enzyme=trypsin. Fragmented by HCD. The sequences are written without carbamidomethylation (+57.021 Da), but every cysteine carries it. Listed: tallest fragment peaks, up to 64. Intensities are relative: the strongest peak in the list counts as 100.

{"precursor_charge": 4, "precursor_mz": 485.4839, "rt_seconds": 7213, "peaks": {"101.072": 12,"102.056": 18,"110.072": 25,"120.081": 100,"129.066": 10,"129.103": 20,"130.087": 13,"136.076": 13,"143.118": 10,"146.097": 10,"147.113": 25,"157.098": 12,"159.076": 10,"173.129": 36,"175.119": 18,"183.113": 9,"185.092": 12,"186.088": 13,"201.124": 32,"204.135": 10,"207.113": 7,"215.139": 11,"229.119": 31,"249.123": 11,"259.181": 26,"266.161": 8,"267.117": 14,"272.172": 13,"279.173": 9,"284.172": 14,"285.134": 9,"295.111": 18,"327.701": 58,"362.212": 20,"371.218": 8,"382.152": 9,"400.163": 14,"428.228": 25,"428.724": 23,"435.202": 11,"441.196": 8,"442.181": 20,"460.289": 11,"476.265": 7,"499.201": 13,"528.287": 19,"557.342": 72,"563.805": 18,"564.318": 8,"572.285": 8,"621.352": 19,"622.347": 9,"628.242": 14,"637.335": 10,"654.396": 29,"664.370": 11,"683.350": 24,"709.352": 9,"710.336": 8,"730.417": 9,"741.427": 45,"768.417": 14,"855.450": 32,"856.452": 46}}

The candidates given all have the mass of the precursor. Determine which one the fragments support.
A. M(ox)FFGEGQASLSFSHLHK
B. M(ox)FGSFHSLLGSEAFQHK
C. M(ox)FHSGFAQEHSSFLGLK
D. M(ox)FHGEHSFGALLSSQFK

Select A (M(ox)FFGEGQASLSFSHLHK).

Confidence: high
Assigned peaks: 101.072: immonium Q, 102.056: immonium E, 110.072: immonium H, 120.081: immonium F, 129.103: y1-H2O, 130.087: y1-NH3, 147.113: y1, 266.161: y2-H2O, 267.117: a2, 284.172: y2, 295.111: b2, 428.228: y7²⁺, 435.202: b4-CH4SO, 442.181: b3, 499.201: b4, 528.287: y9²⁺, 563.805: y10²⁺, 621.352: y5, 628.242: b5, 768.417: y6, 855.450: y7